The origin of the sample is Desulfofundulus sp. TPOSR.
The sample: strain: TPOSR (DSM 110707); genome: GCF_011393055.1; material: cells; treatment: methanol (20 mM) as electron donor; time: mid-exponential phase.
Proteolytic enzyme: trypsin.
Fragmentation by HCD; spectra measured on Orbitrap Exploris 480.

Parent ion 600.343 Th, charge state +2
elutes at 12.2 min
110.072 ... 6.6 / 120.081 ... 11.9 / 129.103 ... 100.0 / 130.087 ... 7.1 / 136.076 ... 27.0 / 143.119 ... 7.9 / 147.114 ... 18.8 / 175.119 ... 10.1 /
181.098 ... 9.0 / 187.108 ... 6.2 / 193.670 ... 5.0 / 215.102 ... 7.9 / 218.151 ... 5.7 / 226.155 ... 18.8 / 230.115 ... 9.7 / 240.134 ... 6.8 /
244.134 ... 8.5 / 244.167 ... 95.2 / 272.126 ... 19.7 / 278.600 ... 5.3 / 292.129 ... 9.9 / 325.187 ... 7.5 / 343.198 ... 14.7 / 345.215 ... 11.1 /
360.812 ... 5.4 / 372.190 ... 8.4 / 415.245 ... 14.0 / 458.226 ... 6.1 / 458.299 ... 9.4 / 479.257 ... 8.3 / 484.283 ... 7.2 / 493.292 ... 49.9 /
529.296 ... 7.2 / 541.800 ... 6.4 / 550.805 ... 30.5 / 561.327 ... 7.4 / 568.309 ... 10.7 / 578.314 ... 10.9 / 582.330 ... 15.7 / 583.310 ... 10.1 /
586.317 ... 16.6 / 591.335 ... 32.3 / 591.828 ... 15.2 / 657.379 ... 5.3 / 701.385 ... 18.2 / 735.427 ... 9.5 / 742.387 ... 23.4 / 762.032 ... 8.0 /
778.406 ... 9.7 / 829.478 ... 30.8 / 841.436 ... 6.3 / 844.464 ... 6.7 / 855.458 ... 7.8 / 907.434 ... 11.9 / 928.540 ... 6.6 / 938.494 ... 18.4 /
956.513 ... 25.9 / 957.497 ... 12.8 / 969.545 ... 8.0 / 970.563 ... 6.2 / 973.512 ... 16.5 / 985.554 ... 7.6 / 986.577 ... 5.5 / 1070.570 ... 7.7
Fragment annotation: y1 (147.114); y2 (244.167); y3 (345.215); y4 (458.299); y6 (701.385); y7 (829.478); y7²⁺ (415.245); y8 (928.540); y9 (985.554); y9²⁺ (493.292); y10²⁺ (550.805); b2 (215.102); b3 (272.126); b7 (742.387); b8 (855.458); b9 (956.513); y1-H2O (129.103); y1-NH3 (130.087); y2-H2O (226.155); y9-H2O²⁺ (484.283); y10-H2O²⁺ (541.800); b9-H2O (938.494); a2 (187.108); precursor-H2O²⁺ (591.335); precursor-NH3²⁺ (591.828); internal KQD (372.190); internal QDLT (458.226)
Assignment: VDGVKQDLTPK [highly likely, 90%]
Chemical formula: C52H90N14O18 | Calculated mass: 1198.6558 Da | Matched intensity: 63% | Bond coverage: 9 of 10 | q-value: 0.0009 | Protein match: Stage 0 sporulation protein A homolog (SAMN02745219_00660, A0A1M6CG43) | Protein positions: 154-164 | Neutral mass: 1198.671 Da | Peptide ends: one end was not made by the enzyme